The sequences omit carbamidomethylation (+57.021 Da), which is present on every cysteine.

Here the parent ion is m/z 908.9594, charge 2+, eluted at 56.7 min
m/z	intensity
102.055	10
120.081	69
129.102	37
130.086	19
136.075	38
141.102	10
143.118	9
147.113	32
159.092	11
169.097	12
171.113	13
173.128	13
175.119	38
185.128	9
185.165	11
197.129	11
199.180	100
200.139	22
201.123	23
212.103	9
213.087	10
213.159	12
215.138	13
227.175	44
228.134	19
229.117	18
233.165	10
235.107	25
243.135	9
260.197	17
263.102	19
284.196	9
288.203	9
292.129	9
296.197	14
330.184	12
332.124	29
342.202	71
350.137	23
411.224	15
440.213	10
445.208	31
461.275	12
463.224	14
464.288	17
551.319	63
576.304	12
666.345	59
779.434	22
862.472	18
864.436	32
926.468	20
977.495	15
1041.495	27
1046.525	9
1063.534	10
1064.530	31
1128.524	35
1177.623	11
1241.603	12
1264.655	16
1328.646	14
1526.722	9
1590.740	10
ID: LIDFSLSN[+0.9840]M[+15.9949]IN[+0.9840]SGFLK (confidence 99%)
Elemental formula: C82H129N17O27S
Error: +4.3 ppm
Bonds covered: 13 of 15
Neutral mass: 1815.904 Da
Order taken from the database: G13-F14
Peak identities: Imm-F (120.081), y1-H2O (129.102), y1-NH3 (130.086), y1 (147.113), internal-SL-CO (173.128), a2 (199.180), internal-SL (201.123), b2 (227.175), internal-ID (229.117), internal-FS (235.107), y2 (260.197), internal-DF (263.102), internal-SGF (292.129), internal-DFS-H2O (332.124), b3 (342.202), internal-DFS (350.137), y4 (464.288), y5 (551.319), b5 (576.304), y6 (666.345), y7 (779.434), y8-CH4SO (862.472), y8 (926.468), y9-CH4SO (977.495), y9 (1041.495), y10-CH4SO (1064.530), y10 (1128.524), y11 (1241.603), y12 (1328.646), y14 (1590.740)

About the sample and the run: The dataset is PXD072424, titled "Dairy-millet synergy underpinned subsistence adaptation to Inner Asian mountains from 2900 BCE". The sample: organism: Homo sapiens; material: dental calculus; extract: EDTA demineralization, FASP tryptic digest. The digestion used trypsin. The experiment used Q Exactive HF as its mass spectrometer.